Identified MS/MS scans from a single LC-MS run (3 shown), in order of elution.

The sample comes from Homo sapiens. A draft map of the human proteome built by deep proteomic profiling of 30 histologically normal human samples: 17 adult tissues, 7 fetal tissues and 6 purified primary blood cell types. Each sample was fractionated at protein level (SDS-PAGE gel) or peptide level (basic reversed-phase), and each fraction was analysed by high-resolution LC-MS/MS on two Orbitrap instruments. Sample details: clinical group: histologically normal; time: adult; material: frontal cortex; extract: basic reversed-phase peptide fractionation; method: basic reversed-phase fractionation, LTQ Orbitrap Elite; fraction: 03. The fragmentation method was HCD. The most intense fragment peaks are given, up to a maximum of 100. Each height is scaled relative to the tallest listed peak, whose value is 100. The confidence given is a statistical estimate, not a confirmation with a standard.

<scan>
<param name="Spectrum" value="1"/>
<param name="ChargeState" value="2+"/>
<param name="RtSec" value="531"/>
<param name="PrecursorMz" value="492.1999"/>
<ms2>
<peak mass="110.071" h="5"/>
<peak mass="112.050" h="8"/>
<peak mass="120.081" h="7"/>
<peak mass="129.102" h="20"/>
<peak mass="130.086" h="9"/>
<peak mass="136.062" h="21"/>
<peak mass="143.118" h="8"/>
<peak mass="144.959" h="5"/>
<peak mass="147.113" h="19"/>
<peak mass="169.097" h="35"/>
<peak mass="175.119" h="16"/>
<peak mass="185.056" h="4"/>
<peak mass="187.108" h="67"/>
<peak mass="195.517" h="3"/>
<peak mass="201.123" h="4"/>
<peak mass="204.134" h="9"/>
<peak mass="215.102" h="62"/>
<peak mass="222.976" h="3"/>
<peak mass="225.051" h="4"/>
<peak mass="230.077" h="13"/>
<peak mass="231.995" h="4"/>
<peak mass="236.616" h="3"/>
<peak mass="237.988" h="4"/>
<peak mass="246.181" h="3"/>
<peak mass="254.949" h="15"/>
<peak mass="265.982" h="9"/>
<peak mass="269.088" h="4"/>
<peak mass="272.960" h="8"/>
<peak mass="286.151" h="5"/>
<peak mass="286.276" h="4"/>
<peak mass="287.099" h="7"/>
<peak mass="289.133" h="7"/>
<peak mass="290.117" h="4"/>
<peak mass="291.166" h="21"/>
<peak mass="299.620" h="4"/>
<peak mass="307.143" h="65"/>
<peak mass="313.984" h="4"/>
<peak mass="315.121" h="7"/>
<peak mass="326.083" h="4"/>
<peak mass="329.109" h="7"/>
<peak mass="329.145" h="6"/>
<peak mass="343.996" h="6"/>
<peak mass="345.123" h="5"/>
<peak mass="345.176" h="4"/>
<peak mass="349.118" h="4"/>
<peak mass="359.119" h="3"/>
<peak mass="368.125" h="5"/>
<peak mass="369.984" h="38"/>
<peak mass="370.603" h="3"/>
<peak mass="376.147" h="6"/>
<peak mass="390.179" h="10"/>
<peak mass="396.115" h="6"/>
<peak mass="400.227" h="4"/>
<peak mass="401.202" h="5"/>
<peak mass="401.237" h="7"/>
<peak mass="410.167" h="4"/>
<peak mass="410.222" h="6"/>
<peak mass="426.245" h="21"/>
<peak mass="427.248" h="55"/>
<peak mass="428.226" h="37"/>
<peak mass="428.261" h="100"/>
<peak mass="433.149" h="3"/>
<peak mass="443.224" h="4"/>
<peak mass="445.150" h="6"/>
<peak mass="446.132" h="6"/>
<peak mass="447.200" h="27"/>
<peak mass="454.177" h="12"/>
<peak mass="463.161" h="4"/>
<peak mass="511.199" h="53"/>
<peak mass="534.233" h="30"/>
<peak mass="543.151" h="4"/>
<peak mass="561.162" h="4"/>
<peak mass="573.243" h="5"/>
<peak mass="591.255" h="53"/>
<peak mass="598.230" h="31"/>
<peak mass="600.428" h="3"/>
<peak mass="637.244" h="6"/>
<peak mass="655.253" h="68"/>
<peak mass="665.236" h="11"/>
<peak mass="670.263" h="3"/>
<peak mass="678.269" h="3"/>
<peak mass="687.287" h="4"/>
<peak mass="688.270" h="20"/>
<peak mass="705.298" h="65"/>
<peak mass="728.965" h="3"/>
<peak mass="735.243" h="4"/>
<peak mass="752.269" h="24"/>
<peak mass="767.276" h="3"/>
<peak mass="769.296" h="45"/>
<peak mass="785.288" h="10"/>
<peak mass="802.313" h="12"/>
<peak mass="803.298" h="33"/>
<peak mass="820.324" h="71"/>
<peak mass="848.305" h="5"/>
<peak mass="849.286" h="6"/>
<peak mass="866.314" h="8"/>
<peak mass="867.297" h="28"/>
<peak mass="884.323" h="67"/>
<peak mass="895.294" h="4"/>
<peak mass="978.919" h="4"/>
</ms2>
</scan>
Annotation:
147.113,y1 +K
307.143,y2 +C[Carbamidomethyl]
454.177,y3 +M[Oxidation]
511.199,y4 +G
598.230,y5 +S
299.620,y5++
655.253,y6 +G
769.296,y7 +N
884.323,y8 +D
215.102,b2 +VD
329.145,b3 +N
129.102,y1-H2O
130.086,y1-NH3
289.133,y2-H2O
290.117,y2-NH3
390.179,y3-CH4SO
447.200,y4-CH4SO
534.233,y5-CH4SO
591.255,y6-CH4SO
637.244,y6-H2O
705.298,y7-CH4SO
752.269,y7-NH3
376.147,y7-H2O++
820.324,y8-CH4SO
866.314,y8-H2O
867.297,y8-NH3
187.108,a2
287.099,DNG internal
349.118,GSGM[Oxidation] internal
Possible peptides:
  VDNGSGM[Oxidation]C[Carbamidomethyl]K (confidence 0.99)
Chemical formula: C36H62N12O16S2
Bond coverage: 8 of 8

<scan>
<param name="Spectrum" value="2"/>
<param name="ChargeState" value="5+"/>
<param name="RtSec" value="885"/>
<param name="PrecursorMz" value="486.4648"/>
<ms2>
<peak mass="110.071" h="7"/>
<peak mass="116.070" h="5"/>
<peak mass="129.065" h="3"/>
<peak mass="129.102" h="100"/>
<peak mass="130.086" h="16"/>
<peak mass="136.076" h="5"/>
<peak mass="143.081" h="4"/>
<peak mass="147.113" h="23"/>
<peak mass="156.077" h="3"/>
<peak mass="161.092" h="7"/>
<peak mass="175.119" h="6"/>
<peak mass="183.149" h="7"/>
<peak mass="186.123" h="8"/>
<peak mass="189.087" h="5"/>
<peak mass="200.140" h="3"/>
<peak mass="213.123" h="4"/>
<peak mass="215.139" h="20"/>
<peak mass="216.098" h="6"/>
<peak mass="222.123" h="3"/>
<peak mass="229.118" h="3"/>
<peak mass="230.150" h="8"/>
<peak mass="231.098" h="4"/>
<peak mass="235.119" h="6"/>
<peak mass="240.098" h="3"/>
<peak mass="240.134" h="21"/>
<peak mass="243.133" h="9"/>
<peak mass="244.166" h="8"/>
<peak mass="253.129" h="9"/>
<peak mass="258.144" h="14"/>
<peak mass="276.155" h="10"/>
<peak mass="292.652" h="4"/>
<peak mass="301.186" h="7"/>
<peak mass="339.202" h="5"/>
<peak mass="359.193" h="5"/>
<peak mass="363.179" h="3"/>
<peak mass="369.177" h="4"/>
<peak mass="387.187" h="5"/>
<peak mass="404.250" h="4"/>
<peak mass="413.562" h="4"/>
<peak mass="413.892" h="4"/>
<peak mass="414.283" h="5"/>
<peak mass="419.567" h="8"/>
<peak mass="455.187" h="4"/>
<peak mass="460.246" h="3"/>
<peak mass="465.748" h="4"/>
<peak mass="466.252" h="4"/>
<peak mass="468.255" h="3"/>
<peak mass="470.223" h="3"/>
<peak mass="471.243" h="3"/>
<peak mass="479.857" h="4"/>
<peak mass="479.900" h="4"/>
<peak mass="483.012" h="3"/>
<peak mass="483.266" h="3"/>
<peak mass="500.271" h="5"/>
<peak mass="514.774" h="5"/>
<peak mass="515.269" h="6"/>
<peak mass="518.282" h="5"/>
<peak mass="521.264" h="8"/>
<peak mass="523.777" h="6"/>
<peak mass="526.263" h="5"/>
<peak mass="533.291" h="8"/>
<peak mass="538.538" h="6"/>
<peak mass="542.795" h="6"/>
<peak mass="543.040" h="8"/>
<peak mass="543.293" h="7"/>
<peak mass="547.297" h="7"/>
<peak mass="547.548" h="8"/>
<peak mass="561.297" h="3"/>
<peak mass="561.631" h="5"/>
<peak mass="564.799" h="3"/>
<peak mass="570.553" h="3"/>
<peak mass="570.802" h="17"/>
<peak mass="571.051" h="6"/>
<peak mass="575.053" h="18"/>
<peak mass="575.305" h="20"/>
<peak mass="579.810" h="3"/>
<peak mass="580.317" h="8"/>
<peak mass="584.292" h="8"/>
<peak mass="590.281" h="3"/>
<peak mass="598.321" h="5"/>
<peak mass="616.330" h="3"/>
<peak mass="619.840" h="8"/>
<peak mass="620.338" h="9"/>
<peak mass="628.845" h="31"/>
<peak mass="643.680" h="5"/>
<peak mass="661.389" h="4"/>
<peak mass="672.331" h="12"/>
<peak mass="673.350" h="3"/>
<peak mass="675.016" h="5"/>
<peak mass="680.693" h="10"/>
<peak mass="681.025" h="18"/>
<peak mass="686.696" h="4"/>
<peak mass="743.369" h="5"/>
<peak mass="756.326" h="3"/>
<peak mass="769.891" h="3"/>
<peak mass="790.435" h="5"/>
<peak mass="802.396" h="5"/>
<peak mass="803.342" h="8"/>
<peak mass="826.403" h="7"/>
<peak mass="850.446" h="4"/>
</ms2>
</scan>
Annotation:
147.113,y1 +K
276.155,y2 +E
404.250,y3 +K
533.291,y4 +E
661.389,y5 +K
790.435,y6 +E
523.777,y8++ +QQ
580.317,y9++ +L
628.845,y10++ +P
419.567,y10+++
850.446,y14++
643.680,y16+++ +TK
686.696,y17+++ +E
243.133,b2 +LE
500.271,b4 +KE
129.102,y1-H2O
130.086,y1-NH3
258.144,y2-H2O
514.774,y8-H2O++
515.269,y8-NH3++
619.840,y10-H2O++
620.338,y10-NH3++
584.292,b5-NH3
292.652,b5-NH3++
215.139,a2
339.202,PLQ internal
359.193,KET internal
369.177,EKE-H2O internal
387.187,EKE internal
Possible peptides:
  LEKETKEEGKPLQQEKEKEK (confidence 0.99)
Chemical formula: C104H178N28O38
Bond coverage: 13 of 19
Protein: Neurofilament medium polypeptide (NEFM, P07197)

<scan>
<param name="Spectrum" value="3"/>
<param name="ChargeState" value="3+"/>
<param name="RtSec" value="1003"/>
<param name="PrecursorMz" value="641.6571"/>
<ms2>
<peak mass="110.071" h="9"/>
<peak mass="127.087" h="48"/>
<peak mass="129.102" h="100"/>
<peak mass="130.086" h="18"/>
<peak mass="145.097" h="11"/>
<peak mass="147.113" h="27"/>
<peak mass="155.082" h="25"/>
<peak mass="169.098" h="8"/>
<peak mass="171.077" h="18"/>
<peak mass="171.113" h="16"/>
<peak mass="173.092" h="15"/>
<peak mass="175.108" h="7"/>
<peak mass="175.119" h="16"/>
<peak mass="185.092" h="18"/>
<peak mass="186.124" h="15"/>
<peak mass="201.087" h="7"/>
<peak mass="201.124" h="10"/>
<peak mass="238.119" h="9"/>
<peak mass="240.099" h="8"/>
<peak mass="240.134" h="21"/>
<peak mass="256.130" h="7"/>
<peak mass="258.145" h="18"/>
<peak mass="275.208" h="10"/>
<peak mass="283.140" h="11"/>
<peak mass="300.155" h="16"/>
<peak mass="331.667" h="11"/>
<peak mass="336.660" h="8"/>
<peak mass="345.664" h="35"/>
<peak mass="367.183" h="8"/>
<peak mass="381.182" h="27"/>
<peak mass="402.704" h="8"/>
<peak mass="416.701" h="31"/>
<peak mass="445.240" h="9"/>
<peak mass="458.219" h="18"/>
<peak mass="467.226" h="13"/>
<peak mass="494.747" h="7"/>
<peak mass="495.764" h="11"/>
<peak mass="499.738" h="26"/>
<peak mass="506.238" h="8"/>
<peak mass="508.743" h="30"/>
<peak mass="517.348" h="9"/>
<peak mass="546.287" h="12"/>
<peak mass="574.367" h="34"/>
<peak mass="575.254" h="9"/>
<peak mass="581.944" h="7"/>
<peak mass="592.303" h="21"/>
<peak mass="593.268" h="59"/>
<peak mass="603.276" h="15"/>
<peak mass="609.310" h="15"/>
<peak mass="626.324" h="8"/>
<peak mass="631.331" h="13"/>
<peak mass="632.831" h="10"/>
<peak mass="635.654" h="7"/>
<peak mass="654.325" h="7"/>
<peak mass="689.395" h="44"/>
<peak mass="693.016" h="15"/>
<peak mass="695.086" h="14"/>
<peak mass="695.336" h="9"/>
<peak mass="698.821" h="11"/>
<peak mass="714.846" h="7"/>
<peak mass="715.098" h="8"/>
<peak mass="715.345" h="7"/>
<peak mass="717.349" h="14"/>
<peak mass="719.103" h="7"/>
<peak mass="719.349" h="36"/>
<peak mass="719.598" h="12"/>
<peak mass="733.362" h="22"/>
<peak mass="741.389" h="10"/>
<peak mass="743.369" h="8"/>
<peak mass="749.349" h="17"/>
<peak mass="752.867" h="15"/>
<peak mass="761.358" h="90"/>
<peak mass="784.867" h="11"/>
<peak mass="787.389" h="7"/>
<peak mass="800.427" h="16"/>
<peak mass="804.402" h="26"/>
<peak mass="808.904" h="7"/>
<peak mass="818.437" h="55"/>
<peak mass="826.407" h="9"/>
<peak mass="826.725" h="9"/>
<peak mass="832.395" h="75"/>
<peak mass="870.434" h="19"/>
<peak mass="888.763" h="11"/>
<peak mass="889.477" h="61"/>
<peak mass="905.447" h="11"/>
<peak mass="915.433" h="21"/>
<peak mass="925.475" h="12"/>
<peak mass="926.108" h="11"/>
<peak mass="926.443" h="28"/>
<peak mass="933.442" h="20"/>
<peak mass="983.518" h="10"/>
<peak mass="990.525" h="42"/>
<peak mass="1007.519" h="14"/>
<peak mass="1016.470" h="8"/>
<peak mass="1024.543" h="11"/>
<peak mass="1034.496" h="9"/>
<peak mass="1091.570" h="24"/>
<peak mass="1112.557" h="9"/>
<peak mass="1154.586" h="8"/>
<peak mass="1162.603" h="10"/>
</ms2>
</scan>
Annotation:
147.113,y1 +K
275.208,y2 +K
517.348,y5 +GGK
574.367,y6 +G
689.395,y7 +N[Deamidated]
818.437,y8 +E
889.477,y9 +A
445.240,y9++
990.525,y10 +T
495.764,y10++
1091.570,y11 +T
546.287,y11++
1162.603,y12 +A
506.238,b4
593.268,b5 +S
345.664,b6++ +P
761.358,b7 +A
381.182,b7++
832.395,b8 +A
416.701,b8++
933.442,b9 +T
467.226,b9++
1034.496,b10 +T
129.102,y1-H2O
130.086,y1-NH3
800.427,y8-H2O
575.254,b5-H2O
336.660,b6-H2O++
915.433,b9-H2O
458.219,b9-H2O++
508.743,b10-H2O++
733.362,a7
804.402,a8
905.447,a9
635.654,parent-H2O+++
145.097,AT-CO internal
155.082,AT-H2O internal
169.098,PA internal
173.092,AT internal
185.092,SP internal
186.124,GK internal
201.087,AE internal
238.119,SPA-H2O internal
240.134,PAA internal
256.130,SPA internal
Possible peptides:
  GREYSPAATTAEN[Deamidated]GGGKKK (confidence 0.99)
Chemical formula: C80H131N25O30
Bond coverage: 13 of 18
Protein: Sodium/potassium-transporting ATPase subunit alpha-2 (ATP1A2, P50993)